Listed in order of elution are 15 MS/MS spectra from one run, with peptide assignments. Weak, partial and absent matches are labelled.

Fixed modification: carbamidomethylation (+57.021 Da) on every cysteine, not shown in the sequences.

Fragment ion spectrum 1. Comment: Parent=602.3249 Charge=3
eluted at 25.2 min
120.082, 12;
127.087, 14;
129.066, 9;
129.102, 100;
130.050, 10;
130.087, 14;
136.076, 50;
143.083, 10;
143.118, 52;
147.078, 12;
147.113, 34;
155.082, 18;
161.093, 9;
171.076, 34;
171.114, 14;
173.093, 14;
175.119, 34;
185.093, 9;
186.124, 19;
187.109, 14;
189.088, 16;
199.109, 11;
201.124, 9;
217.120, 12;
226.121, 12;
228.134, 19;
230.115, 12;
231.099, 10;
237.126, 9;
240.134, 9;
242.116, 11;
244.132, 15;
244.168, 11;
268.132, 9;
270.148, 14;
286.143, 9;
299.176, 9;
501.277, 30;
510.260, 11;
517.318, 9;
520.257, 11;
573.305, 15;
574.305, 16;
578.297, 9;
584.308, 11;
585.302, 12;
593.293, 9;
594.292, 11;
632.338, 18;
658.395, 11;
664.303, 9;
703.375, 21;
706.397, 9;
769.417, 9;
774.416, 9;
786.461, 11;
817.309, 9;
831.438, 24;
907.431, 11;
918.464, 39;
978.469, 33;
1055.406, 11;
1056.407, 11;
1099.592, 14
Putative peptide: KGATYGKPTN[Deamidated]QGVNQLK
How sure: 75%
Alternative assignments: anything else - 25%
Annotated peaks: {"120.082": "b3-H2O^2+", "129.102": "y1-H2O", "130.087": "y1-NH3", "136.076": "Y immonium", "147.113": "y1", "186.124": "b2", "240.134": "b3-NH3", "510.260": "b10^2+", "574.305": "b11^2+", "578.297": "b6", "594.292": "b12-NH3^2+", "658.395": "y6", "706.397": "b7", "769.417": "y7-NH3", "786.461": "y7", "1099.592": "y10"}

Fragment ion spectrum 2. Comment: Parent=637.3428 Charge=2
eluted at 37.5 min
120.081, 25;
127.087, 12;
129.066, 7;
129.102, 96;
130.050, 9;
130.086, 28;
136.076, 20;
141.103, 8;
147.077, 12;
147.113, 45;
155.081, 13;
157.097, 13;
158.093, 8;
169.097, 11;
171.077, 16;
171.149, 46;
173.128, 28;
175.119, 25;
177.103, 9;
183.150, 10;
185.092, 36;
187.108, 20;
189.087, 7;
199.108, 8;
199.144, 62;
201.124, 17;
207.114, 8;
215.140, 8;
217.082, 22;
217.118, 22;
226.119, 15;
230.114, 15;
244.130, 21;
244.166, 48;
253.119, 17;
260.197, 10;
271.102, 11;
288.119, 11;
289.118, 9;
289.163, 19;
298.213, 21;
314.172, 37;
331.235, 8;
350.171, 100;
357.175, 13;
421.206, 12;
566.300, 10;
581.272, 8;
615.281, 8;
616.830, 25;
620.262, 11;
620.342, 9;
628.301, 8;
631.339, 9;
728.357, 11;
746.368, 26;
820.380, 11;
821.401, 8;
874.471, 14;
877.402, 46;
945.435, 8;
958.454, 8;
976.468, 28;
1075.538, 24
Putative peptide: VVVVGTVTDDNR
How sure: 99%
Molecular formula: C53H92N16O20
Bond coverage: 7 of 11
Annotated peaks: {"158.093": "y1-NH3", "171.149": "a2", "175.119": "y1", "199.144": "b2", "289.163": "y2", "298.213": "b3", "620.262": "y5", "820.380": "y7", "877.402": "y8", "958.454": "y9-H2O", "976.468": "y9", "1075.538": "y10"}

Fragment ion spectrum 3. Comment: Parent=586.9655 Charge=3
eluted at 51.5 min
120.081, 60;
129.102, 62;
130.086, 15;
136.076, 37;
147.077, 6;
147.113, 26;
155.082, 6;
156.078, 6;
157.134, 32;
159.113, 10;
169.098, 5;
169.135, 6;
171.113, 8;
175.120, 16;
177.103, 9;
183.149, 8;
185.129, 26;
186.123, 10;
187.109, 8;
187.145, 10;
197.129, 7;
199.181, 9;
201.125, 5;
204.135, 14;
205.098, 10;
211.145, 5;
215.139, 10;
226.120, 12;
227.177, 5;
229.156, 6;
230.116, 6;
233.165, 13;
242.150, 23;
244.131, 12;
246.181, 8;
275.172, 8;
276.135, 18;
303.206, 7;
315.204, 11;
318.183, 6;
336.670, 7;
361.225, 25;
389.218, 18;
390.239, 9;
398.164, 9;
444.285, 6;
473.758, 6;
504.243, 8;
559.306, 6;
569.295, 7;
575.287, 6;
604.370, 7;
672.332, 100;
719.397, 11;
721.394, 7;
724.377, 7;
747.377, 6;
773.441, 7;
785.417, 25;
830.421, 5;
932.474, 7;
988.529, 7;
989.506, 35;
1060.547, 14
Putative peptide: FLKENDQYDTLSVGK picked at isotope +2
How sure: 99%
Molecular formula: C78H121N19O27
Bond coverage: 7 of 14
Annotated peaks: {"120.081": "F immonium", "129.102": "y1-H2O", "130.086": "y1-NH3", "136.076": "Y immonium", "147.113": "y1", "186.123": "b3-H2O^2+", "187.109": "y2-NH3", "204.135": "y2", "226.120": "int SVG-H2O", "233.165": "a2", "244.131": "int SVG", "303.206": "y3", "390.239": "y4", "604.370": "y6", "719.397": "y7", "747.377": "b6"}

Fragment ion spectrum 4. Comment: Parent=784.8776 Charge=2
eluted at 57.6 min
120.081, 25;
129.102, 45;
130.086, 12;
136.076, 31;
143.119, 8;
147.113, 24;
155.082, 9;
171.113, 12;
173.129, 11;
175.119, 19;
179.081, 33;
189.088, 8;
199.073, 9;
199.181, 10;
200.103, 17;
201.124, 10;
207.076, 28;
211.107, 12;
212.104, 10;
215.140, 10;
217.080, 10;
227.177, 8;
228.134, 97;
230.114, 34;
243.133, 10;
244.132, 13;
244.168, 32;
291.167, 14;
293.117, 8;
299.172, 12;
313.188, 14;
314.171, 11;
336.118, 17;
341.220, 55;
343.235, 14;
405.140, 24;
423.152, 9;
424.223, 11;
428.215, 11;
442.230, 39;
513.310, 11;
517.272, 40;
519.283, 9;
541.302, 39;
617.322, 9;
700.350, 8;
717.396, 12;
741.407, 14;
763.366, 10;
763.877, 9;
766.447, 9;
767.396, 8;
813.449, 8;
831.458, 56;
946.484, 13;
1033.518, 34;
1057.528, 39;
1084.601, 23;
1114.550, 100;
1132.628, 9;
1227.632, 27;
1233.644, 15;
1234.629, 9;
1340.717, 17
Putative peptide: [Carbamyl]-YESLSDPSKLDSGK
How sure: 85%
Alternative assignments: anything else - 15%
Molecular formula: C66H105N17O27
Bond coverage: 9 of 13
Annotated peaks: {"129.102": "y1-H2O", "130.086": "y1-NH3", "136.076": "Y immonium", "147.113": "y1", "179.081": "a1", "207.076": "b1", "291.167": "y3", "313.188": "int PSK", "336.118": "b2", "405.140": "b3-H2O", "423.152": "b3", "428.215": "int DPSK", "519.283": "y5", "541.302": "int PSKLD", "617.322": "y12^2+", "813.449": "y8-H2O", "831.458": "y8", "946.484": "y9", "1033.518": "y10", "1233.644": "y12"}

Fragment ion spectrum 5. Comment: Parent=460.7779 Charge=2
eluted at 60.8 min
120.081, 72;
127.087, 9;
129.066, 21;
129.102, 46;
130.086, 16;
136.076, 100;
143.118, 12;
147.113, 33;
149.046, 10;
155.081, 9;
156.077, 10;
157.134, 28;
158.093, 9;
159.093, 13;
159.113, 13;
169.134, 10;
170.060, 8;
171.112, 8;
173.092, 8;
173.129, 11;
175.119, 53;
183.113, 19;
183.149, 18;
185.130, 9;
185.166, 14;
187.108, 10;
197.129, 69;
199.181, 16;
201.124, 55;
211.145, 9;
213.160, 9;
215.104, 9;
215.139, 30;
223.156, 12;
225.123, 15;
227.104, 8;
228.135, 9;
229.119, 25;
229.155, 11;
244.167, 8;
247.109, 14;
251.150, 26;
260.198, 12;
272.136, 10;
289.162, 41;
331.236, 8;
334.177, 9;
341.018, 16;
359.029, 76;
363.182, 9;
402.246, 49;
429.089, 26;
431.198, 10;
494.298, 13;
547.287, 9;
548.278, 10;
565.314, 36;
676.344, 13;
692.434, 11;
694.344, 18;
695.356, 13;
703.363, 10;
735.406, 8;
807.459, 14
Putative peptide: LDVVYALK
How sure: 90%
Molecular formula: C44H73N9O12
Bond coverage: 6 of 7
Annotated peaks: {"129.102": "y1-H2O", "130.086": "y1-NH3", "136.076": "Y immonium", "147.113": "y1", "201.124": "a2", "229.119": "b2", "260.198": "y2", "331.236": "y3", "334.177": "int VYA", "494.298": "y4", "692.434": "y6", "807.459": "y7"}

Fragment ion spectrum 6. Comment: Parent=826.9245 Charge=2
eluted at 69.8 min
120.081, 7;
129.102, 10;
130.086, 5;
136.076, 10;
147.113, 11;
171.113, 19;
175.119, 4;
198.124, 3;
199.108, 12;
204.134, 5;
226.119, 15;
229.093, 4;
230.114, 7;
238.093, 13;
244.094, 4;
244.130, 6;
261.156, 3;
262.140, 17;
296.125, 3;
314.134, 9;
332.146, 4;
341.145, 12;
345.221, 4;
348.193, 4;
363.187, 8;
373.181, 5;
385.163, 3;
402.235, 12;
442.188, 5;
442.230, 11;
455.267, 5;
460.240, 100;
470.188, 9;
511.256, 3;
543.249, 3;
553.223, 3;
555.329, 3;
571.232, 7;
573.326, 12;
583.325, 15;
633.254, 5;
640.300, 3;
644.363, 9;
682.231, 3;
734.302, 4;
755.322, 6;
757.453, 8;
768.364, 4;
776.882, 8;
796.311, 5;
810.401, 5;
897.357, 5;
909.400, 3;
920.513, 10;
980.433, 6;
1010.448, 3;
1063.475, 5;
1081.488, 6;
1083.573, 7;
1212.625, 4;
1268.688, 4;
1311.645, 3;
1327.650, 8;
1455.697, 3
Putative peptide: [Carbamyl]-GHFGPLNTVAVDPTGK
How sure: 40%
Alternative assignments: anything else - 60%
Annotated peaks: {"120.081": "F immonium", "129.102": "y1-H2O", "130.086": "y1-NH3", "147.113": "y1", "204.134": "y2", "238.093": "b2", "385.163": "b3", "402.235": "y4", "442.188": "b4", "1268.688": "y13"}

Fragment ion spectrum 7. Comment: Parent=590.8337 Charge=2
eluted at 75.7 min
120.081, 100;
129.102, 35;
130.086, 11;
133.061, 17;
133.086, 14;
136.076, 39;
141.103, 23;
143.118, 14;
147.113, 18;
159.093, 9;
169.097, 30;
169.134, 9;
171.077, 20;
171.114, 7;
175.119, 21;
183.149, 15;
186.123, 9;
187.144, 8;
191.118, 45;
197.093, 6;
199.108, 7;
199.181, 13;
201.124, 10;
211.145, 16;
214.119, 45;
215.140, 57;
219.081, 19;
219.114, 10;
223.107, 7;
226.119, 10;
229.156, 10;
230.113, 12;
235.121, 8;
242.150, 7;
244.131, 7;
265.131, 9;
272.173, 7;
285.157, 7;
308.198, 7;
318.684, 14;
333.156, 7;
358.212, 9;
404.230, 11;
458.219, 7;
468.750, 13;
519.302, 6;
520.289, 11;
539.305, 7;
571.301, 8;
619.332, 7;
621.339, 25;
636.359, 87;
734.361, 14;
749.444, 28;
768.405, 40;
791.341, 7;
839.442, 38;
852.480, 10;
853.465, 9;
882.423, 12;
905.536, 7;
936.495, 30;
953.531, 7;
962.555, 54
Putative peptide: AFGGVLPHINR
How sure: 99%
Molecular formula: C54H85N17O13
Bond coverage: 7 of 10
Annotated peaks: {"120.081": "F immonium", "175.119": "y1", "191.118": "a2", "214.119": "int GGV", "219.114": "b2", "318.684": "y5^2+", "333.156": "b4", "539.305": "y4", "619.332": "y5-NH3", "636.359": "y5", "749.444": "y6", "905.536": "y8", "962.555": "y9"}

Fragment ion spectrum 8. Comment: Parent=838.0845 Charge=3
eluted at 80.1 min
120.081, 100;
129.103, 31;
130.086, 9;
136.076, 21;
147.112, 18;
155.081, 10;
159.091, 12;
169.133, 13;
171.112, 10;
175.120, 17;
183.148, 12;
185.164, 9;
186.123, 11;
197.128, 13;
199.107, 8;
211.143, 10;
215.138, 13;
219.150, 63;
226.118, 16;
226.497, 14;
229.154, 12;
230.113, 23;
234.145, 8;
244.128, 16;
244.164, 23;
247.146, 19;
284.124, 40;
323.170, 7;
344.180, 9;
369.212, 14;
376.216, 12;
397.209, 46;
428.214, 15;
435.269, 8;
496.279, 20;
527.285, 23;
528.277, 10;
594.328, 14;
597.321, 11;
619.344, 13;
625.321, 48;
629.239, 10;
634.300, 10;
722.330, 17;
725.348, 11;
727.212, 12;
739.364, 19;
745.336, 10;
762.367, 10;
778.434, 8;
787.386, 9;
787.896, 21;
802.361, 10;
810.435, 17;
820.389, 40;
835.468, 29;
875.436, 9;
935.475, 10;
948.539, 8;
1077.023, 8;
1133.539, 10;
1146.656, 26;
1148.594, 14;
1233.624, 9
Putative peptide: FVNN[Deamidated]DFQENKEPTIGAAFLTQK
How sure: 30%
Alternative assignments: FVNNDFQEN[Deamidated]KEPTIGAAFLTQK - 25%; FVN[Deamidated]NDFQENKEPTIGAAFLTQK - 25%; FVNNDFQ[Deamidated]ENKEPTIGAAFLTQK - 5%; anything else - 15%
Annotated peaks, taking the likeliest candidate: {"120.081": "F immonium", "129.103": "y1-H2O", "130.086": "y1-NH3", "147.112": "y1", "219.150": "a2", "247.146": "b2", "369.212": "int PTIG", "376.216": "y3", "619.344": "y5-NH3", "778.434": "y7", "835.468": "y8", "948.539": "y9", "1133.539": "y20^2+", "1146.656": "y11"}

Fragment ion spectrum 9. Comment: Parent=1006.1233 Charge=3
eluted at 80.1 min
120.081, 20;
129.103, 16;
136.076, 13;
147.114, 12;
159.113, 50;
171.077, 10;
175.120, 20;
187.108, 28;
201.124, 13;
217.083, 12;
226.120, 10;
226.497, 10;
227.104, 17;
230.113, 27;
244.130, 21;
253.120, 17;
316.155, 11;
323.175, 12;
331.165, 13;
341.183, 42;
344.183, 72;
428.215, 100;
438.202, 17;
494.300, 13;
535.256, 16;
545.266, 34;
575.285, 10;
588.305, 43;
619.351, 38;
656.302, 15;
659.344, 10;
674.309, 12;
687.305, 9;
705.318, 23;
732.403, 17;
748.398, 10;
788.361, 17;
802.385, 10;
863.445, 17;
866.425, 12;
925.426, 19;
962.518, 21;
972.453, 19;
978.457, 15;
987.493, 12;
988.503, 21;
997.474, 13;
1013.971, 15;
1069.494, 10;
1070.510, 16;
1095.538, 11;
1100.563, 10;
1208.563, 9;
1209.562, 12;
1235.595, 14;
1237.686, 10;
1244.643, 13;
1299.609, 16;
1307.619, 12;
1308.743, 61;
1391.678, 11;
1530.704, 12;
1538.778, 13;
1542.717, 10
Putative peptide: SVTDTADDALAADEVEIGM[Oxidation]GIHNEPGSER picked at isotope +1
How sure: 90%
Molecular formula: C122H195N35O52S
Bond coverage: 11 of 28
Annotated peaks: {"159.113": "a2", "175.120": "y1", "187.108": "b2", "316.155": "int VTD", "545.266": "y5", "656.302": "y6-H2O", "674.309": "y6", "788.361": "y7", "925.426": "y8", "978.457": "y18^2+", "1013.971": "y19^2+", "1070.510": "y20^2+", "1095.538": "y10", "1299.609": "y12"}

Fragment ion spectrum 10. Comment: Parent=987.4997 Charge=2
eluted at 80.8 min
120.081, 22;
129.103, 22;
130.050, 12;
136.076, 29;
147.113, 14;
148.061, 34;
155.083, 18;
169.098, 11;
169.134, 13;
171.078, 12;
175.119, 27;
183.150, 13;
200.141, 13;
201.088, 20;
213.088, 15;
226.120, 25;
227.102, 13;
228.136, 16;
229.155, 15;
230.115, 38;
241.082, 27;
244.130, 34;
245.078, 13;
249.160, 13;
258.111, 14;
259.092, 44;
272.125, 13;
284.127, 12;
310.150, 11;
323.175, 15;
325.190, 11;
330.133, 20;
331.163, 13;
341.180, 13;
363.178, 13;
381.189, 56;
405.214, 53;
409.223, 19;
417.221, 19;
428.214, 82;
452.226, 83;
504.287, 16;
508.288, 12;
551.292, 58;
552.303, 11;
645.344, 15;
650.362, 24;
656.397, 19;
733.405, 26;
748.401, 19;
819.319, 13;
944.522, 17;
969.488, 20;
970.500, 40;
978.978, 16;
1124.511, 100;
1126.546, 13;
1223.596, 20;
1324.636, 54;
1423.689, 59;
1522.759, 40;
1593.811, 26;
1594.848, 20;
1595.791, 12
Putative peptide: [Carbamyl]-VTHAVVTVPAYFNDNQR
How sure: 80%
Alternative assignments: anything else - 20%
Annotated peaks: {"120.081": "F immonium", "136.076": "Y immonium", "169.098": "int PA", "175.119": "y1", "226.120": "b2-H2O", "244.130": "b2", "310.150": "int THA", "363.178": "b3-H2O", "381.189": "b3", "409.223": "int THAV", "417.221": "y3", "452.226": "b4", "551.292": "b5", "650.362": "b6", "733.405": "b7-H2O", "978.978": "p-NH3^2+", "1124.511": "y9", "1223.596": "y10", "1324.636": "y11", "1423.689": "y12", "1522.759": "y13", "1593.811": "y14"}

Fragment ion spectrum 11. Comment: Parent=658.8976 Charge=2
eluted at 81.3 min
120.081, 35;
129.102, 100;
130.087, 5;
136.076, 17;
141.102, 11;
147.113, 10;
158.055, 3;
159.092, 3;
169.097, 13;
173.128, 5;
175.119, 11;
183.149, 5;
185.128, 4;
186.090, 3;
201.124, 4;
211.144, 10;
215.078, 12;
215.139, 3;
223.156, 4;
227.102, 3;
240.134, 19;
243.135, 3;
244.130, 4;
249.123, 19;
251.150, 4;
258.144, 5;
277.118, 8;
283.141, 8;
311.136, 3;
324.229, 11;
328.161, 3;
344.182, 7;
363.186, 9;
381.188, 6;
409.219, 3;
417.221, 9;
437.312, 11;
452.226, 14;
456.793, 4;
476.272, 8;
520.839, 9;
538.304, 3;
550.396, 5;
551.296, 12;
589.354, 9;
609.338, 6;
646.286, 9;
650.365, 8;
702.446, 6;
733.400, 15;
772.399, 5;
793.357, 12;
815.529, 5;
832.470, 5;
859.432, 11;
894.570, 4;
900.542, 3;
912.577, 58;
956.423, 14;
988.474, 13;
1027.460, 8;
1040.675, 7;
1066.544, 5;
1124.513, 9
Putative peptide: FEKPLILLSEK
How sure: 99%
Molecular formula: C63H105N13O17
Bond coverage: 8 of 10
Annotated peaks: {"120.081": "F immonium", "129.102": "y1-H2O", "130.087": "y1-NH3", "147.113": "y1", "249.123": "a2", "258.144": "y2-H2O", "277.118": "b2", "324.229": "int PLI", "363.186": "y3", "437.312": "int PLIL", "456.793": "y8^2+", "476.272": "y4", "520.839": "y9^2+", "550.396": "int PLILL", "589.354": "y5", "702.446": "y6", "815.529": "y7", "894.570": "y8-H2O", "912.577": "y8", "1040.675": "y9"}

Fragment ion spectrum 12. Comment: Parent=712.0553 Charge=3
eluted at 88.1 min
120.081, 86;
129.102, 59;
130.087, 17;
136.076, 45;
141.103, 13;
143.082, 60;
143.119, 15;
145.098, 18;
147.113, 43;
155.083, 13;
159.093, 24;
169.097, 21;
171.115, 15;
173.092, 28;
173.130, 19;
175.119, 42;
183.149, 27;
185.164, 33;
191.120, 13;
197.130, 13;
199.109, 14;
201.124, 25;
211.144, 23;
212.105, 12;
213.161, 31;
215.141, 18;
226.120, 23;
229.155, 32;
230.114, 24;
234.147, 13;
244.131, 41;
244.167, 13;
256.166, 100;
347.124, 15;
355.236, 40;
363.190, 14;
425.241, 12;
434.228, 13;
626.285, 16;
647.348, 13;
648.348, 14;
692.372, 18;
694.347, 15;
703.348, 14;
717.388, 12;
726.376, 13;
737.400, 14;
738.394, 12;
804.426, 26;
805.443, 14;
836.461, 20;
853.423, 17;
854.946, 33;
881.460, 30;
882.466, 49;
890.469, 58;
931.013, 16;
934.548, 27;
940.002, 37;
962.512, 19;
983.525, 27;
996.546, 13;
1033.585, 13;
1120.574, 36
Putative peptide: [Carbamyl]-VIVATSSSLLHTPHTLASEK
How sure: 90%
Molecular formula: C93H156N26O31
Bond coverage: 13 of 19
Annotated peaks: {"129.102": "y1-H2O", "130.087": "y1-NH3", "143.082": "b1", "143.119": "int VA-CO", "147.113": "y1", "171.115": "int VA", "173.092": "y3-H2O^2+", "173.130": "int SL-CO", "185.164": "int IV-CO", "197.130": "int TL-H2O", "199.109": "int TP", "201.124": "int SL", "213.161": "int IV", "215.141": "int TL", "256.166": "b2", "355.236": "b3", "363.190": "y3", "434.228": "y4", "648.348": "y6", "717.388": "y13^2+", "804.426": "y15^2+", "854.946": "y16^2+", "881.460": "y17-H2O^2+", "882.466": "y8", "890.469": "y17^2+", "940.002": "y18^2+", "983.525": "y9", "996.546": "y19^2+", "1120.574": "y10"}

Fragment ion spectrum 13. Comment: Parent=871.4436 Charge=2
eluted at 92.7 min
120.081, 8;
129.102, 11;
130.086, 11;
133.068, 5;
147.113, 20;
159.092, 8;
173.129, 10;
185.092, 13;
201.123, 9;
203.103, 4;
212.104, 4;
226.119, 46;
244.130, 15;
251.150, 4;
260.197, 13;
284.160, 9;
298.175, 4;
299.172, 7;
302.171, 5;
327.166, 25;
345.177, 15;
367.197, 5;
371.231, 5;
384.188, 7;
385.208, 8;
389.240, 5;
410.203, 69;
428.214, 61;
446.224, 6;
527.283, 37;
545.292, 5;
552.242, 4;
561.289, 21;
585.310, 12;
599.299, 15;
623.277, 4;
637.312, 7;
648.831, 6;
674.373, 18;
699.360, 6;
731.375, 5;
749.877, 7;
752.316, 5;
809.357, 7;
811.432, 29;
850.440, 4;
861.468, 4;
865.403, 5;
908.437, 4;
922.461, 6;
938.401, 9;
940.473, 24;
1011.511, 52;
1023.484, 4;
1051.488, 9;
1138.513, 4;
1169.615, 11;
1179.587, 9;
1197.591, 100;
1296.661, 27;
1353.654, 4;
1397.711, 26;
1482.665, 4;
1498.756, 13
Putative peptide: [Carbamyl]-SLTTVWAEHLGDELK
How sure: 90%
Molecular formula: C77H120N20O26
Bond coverage: 12 of 14
Annotated peaks: {"129.102": "y1-H2O", "130.086": "y1-NH3", "147.113": "y1", "159.092": "W immonium", "173.129": "int TV-CO", "185.092": "int TT-H2O", "201.123": "int TV", "203.103": "int TT", "226.119": "b2-H2O", "244.130": "b2", "251.150": "int HL", "260.197": "y2", "284.160": "int TTV-H2O", "302.171": "int TTV", "327.166": "b3-H2O", "345.177": "b3", "371.231": "y3-H2O", "389.240": "y3", "428.214": "b4-H2O", "446.224": "b4", "527.283": "b5-H2O", "545.292": "b5", "561.289": "y5", "599.299": "y10^2+", "648.831": "y11^2+", "674.373": "y6", "699.360": "y12^2+", "731.375": "b6", "749.877": "y13^2+", "811.432": "y7", "922.461": "y8-H2O", "940.473": "y8", "1011.511": "y9", "1179.587": "y10-H2O", "1197.591": "y10", "1296.661": "y11", "1353.654": "b12", "1397.711": "y12", "1498.756": "y13"}

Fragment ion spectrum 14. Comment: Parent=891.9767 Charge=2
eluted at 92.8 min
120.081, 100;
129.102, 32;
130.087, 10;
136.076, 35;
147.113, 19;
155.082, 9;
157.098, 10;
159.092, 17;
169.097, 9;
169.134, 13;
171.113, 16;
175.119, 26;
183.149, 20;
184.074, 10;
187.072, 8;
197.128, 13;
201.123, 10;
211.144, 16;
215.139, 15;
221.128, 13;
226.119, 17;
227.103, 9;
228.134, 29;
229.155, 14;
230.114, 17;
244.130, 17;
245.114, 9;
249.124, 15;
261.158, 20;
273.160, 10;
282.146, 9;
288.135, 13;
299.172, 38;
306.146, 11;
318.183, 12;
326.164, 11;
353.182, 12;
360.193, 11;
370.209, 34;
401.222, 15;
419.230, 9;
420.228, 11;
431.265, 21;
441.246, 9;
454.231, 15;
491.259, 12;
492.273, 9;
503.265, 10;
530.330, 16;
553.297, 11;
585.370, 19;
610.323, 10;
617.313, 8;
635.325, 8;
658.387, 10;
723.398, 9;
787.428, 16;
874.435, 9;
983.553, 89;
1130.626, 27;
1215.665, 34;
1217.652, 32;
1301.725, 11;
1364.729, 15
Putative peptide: LGFTFSFPVQ[Deamidated]QVGINK
How sure: 95%
Molecular formula: C85H127N19O23
Bond coverage: 12 of 15
Annotated peaks: {"120.081": "F immonium", "129.102": "y1-H2O", "130.087": "y1-NH3", "147.113": "y1", "157.098": "int VG", "169.134": "int PV-CO", "171.113": "b2", "197.128": "int PV", "221.128": "int FT-CO", "228.134": "int QV", "244.130": "y2-NH3", "249.124": "int FT", "261.158": "y2", "288.135": "int GFT-H2O", "306.146": "int GFT", "318.183": "b3", "401.222": "b4-H2O", "419.230": "b4", "431.265": "y4", "454.231": "int PVQ[Deamidated]Q", "492.273": "y9^2+", "530.330": "y5", "553.297": "int PVQ[Deamidated]QV", "610.323": "int PVQ[Deamidated]QVG", "635.325": "b6-H2O", "658.387": "y6", "787.428": "y7", "983.553": "y9", "1130.626": "y10", "1217.652": "y11", "1364.729": "y12"}

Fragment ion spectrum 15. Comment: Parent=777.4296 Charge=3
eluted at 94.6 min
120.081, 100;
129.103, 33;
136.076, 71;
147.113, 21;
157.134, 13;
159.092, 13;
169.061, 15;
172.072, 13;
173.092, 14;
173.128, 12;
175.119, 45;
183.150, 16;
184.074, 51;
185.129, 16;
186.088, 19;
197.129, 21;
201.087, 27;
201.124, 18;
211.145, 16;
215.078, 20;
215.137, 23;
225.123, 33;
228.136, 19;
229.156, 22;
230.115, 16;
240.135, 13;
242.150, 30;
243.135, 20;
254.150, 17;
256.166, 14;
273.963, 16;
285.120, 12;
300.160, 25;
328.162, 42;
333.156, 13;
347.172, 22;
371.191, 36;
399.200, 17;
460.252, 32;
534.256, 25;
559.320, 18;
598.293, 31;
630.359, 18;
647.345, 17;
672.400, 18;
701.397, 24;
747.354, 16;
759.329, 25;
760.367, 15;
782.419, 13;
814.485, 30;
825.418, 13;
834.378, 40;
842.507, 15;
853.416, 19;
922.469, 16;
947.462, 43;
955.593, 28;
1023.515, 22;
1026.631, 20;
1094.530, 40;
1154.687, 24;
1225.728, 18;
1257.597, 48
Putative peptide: unknown

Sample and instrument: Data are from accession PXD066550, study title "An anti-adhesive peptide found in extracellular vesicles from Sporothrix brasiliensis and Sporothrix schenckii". The sample was prepared from Sporothrix sp. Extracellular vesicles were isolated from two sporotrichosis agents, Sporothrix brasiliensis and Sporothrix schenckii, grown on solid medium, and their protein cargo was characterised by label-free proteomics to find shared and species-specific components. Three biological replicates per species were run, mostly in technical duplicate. Enzyme used for proteolysis: trypsin. Data were collected with HCD fragmentation on Orbitrap Exploris 480.